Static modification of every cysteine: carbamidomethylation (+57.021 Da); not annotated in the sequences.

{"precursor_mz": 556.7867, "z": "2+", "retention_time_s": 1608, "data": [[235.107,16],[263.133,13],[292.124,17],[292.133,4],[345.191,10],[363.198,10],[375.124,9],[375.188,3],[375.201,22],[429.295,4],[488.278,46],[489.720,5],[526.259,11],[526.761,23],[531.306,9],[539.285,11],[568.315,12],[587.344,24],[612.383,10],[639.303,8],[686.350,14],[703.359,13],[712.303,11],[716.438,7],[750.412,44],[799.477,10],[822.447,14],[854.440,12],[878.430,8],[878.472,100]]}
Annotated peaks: 375.201 = y3, 488.278 = y4, 587.344 = y5, 750.412 = y6, 878.472 = y8, 235.107 = b2, 292.133 = b3
Sequence: AYGAYVLAER, 99%
Chemical formula: C51H77N13O15
Mass error: -6.6 ppm
Bonds covered: 6 of 9
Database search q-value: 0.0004
Protein's organism: Caulobacter vibrioides
Observed mass: 1111.559 Da

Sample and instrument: The sample was obtained from Caulobacter vibrioides NA1000. Experimental condition: strain: NA1000; medium: PYE. Protease used: trypsin. Instrument for these spectra: timsTOF Pro.